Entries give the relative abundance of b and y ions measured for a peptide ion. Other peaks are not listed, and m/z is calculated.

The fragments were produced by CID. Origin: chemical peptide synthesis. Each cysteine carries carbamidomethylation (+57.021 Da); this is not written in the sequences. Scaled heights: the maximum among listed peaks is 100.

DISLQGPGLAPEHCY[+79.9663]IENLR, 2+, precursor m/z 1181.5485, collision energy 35
402.246 , 3 y3;
531.289 , 4 y4;
614.314 , 2 b6;
644.373 , 3 y5;
705.797 , 16 y10^2;
741.316 , 6 y11^2;
768.389 , 3 b8;
826.369 , 11 y13^2;
859.866 , 3 b15^2;
874.895 , 15 y14^2;
881.473 , 6 b9;
887.402 , 6 y6;
903.406 , 34 y15^2;
916.408 , 3 b16^2;
952.510 , 10 b10;
967.435 , 3 y16^2;
1023.977 , 12 y17^2;
1037.951 , 2 b18^2;
1047.433 , 10 y7;
1049.563 , 3 b11;
1067.493 , 34 y18^2;
1124.035 , 52 y19^2;
1184.492 , 6 y8;
1313.534 , 12 y9;
1315.664 , 7 b13;
1410.587 , 100 y10;
1475.695 , 2 b14;
1481.624 , 35 y11;
1594.708 , 5 y12;
1651.730 , 7 y13;
1718.724 , 3 b15;
1748.783 , 8 y14;
1805.804 , 6 y15;
1831.808 , 3 b16;
1960.851 , 3 b17

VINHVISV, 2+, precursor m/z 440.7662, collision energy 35
205.118 , 61 y2;
213.160 , 6 b2;
318.202 , 4 y3;
327.203 , 1 b3;
338.711 , 3 b6^2;
382.227 , 16 b7^2;
391.232 , 2 y7^2;
417.271 , 9 y4;
464.262 , 2 b4;
563.330 , 10 b5;
668.373 , 14 y6;
676.414 , 100 b6;
763.446 , 31 b7;
781.457 , 1 y7

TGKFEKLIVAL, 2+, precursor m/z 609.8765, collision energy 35
203.139 , 12 y2;
287.171 , 9 b3;
302.207 , 14 y3;
328.739 , 5 y6^2;
415.292 , 8 y4;
434.240 , 15 b4;
459.276 , 12 b8^2;
508.811 , 68 b9^2;
528.376 , 9 y5;
530.842 , 55 y9^2;
544.329 , 100 b10^2;
559.353 , 12 y10^2;
563.282 , 42 b5;
656.471 , 6 y6;
691.377 , 9 b6;
785.513 , 15 y7;
804.461 , 18 b7;
917.545 , 55 b8;
932.582 , 41 y8;
1016.614 , 48 b9;
1087.651 , 8 b10

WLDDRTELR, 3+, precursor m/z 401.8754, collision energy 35
175.119 , 14 y1;
259.650 , 3 y4^2;
288.203 , 19 y2;
300.171 , 8 b2;
337.701 , 9 y5^2;
343.666 , 4 b5^2;
395.214 , 31 y6^2;
415.198 , 3 b3;
417.246 , 8 y3;
452.728 , 100 y7^2;
458.712 , 3 b7^2;
509.270 , 37 y8^2;
515.254 , 1 b8^2;
518.293 , 11 y4;
530.225 , 2 b4;
686.326 , 3 b5

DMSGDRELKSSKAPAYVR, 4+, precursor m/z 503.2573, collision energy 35
219.129 , 8 y3^2;
247.075 , 3 b2;
303.174 , 28 y5^2;
338.692 , 6 y6^2;
369.549 , 1 y10^3;
402.740 , 1 y7^2;
407.243 , 16 y11^3;
437.251 , 10 y3;
446.256 , 1 y8^2;
469.230 , 4 b13^3;
489.772 , 7 y9^2;
508.288 , 6 y4;
553.819 , 4 y10^2;
560.259 , 13 b10^2;
588.651 , 100 y16^3;
605.341 , 18 y5;
610.362 , 2 y11^2;
612.637 , 2 b17^3;
632.332 , 3 y17^3;
667.822 , 17 b12^2;
676.378 , 6 y6;
703.341 , 16 b13^2;
791.299 , 6 b7;
904.383 , 2 b8

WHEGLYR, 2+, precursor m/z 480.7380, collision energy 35
175.119 , 2 y1;
324.146 , 72 b2;
338.182 , 3 y2;
387.698 , 53 y6^2;
451.266 , 1 y3;
453.188 , 17 b3;
508.288 , 27 y4;
623.294 , 2 b5;
637.330 , 100 y5;
774.389 , 10 y6;
786.357 , 3 b6

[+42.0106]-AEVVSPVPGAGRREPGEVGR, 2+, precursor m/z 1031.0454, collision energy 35
331.209 , 8 y3;
342.166 , 8 b3;
441.234 , 4 b4;
460.251 , 1 y4;
517.273 , 2 y5;
528.266 , 4 b5;
614.326 , 35 y6;
669.355 , 3 y13^2;
724.388 , 20 b7;
743.368 , 18 y7;
767.416 , 5 y15^2;
801.423 , 6 b16^2;
810.932 , 5 y16^2;
821.440 , 2 b8;
860.466 , 3 y17^2;
865.945 , 30 b17^2;
878.462 , 2 b9;
899.469 , 9 y8;
910.000 , 29 y18^2;
915.479 , 8 b18^2;
943.990 , 100 b19^2;
949.499 , 2 b10;
974.522 , 2 y19^2;
1006.520 , 3 b11;
1162.621 , 11 b12;
1318.723 , 34 b13;
1337.703 , 2 y13;
1447.765 , 9 b14;
1533.824 , 1 y15;
1601.839 , 4 b16;
1730.882 , 3 b17;
1886.972 , 3 b19

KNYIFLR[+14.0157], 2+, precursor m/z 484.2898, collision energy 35
189.135 , 4 y1;
243.145 , 3 b2;
302.219 , 3 y2;
390.226 , 1 b6^2;
406.208 , 3 b3;
449.287 , 19 y3;
519.293 , 3 b4;
562.371 , 18 y4;
725.434 , 38 y5;
779.445 , 3 b6;
839.477 , 100 y6

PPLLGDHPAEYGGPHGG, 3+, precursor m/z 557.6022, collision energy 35
195.113 , 1 b2;
270.120 , 1 y3;
308.197 , 3 b3;
365.698 , 11 b7^2;
367.172 , 3 y4;
387.164 , 1 y8^2;
414.224 , 5 b8^2;
421.281 , 4 b4;
424.194 , 3 y5;
449.743 , 40 b9^2;
471.209 , 100 y10^2;
478.302 , 18 b5;
481.215 , 7 y6;
514.264 , 25 b10^2;
539.739 , 7 y11^2;
593.329 , 13 b6;
595.796 , 4 b11^2;
624.306 , 3 b12^2;
625.763 , 11 y13^2;
644.279 , 25 y7;
652.817 , 8 b13^2;
682.305 , 20 y14^2;
701.344 , 3 b14^2;
730.388 , 79 b7;
738.847 , 19 y15^2;
769.873 , 54 b15^2;
773.321 , 26 y8;
787.373 , 57 y16^2;
844.358 , 11 y9;
941.411 , 12 y10

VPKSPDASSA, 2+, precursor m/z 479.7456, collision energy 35
177.087 , 7 y2;
197.128 , 3 b2;
264.119 , 2 y3;
325.223 , 4 b3;
391.706 , 4 b8^2;
412.255 , 8 b4;
430.211 , 100 y9^2;
435.222 , 17 b9^2;
547.236 , 3 y6;
624.335 , 4 b6;
634.268 , 6 y7;
695.372 , 8 b7;
762.363 , 13 y8;
782.404 , 14 b8;
859.416 , 11 y9

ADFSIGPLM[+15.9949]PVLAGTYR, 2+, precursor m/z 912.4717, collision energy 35
338.182 , 3 y2;
421.172 , 3 b4;
496.251 , 15 y4;
534.256 , 13 b5;
567.289 , 17 y5;
568.810 , 3 y10^2;
591.277 , 8 b6;
617.337 , 8 y11^2;
645.847 , 36 y12^2;
680.373 , 15 y6;
688.330 , 2 b7;
702.389 , 29 y13^2;
745.905 , 16 y14^2;
779.441 , 5 y7;
801.414 , 8 b8;
819.440 , 11 y15^2;
876.494 , 75 y8;
948.450 , 19 b9;
1023.529 , 14 y9;
1136.613 , 1 y10;
1144.571 , 10 b11;
1233.666 , 54 y11;
1257.655 , 10 b12;
1290.688 , 100 y12;
1328.692 , 10 b13;
1385.713 , 1 b14;
1403.771 , 4 y13;
1486.761 , 2 b15;
1649.824 , 1 b16

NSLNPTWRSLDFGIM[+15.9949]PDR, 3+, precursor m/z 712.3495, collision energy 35
267.621 , 1 y4^2;
315.166 , 14 b3;
324.163 , 1 y5^2;
387.199 , 13 y3;
426.208 , 6 y7^2;
429.209 , 13 b4;
483.721 , 3 y8^2;
485.249 , 2 b8^2;
526.262 , 2 b5;
528.765 , 2 b9^2;
534.234 , 15 y4;
540.263 , 1 y9^2;
583.779 , 3 y10^2;
585.307 , 9 b10^2;
627.310 , 3 b6;
642.820 , 13 b11^2;
647.318 , 10 y5;
661.830 , 6 y11^2;
704.340 , 23 y6;
744.865 , 9 b13^2;
754.869 , 1 y12^2;
801.407 , 11 b14^2;
805.393 , 2 y13^2;
813.389 , 2 b7;
851.408 , 10 y7;
853.920 , 100 y14^2;
874.925 , 9 b15^2;
910.941 , 78 y15^2;
966.435 , 19 y8;
967.483 , 44 y16^2;
969.490 , 7 b8;
980.965 , 4 b17^2;
1010.999 , 2 y17^2;
1079.519 , 1 y9;
1284.633 , 1 b11

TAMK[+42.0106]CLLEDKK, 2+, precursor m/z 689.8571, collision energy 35
275.208 , 24 y2;
304.133 , 3 b3;
317.638 , 3 b5^2;
373.226 , 4 y6^2;
374.180 , 1 b6^2;
390.235 , 13 y3;
430.722 , 4 b7^2;
453.242 , 2 y7^2;
474.238 , 6 b4;
495.243 , 1 b8^2;
519.277 , 20 y4;
538.294 , 14 y8^2;
552.757 , 2 b9^2;
603.815 , 100 y9^2;
616.804 , 9 b10^2;
632.361 , 21 y5;
634.269 , 6 b5;
639.333 , 12 y10^2;
745.445 , 16 y6;
747.353 , 11 b6;
860.437 , 10 b7;
905.476 , 48 y7;
989.479 , 11 b8;
1075.582 , 22 y8;
1104.506 , 40 b9;
1206.622 , 11 y9;
1232.601 , 9 b10

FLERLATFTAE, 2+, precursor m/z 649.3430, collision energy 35
219.098 , 18 y2;
261.160 , 7 b2;
320.145 , 35 y3;
390.202 , 1 b3;
467.214 , 38 y4;
489.774 , 3 b8^2;
519.267 , 8 y9^2;
540.298 , 35 b9^2;
546.303 , 8 b4;
568.261 , 75 y5;
575.809 , 100 y10^2;
639.298 , 29 y6;
659.388 , 6 b5;
730.425 , 83 b6;
752.383 , 4 y7;
831.472 , 51 b7;
908.484 , 8 y8;
978.541 , 100 b8;
1037.526 , 17 y9;
1079.588 , 64 b9;
1150.625 , 22 b10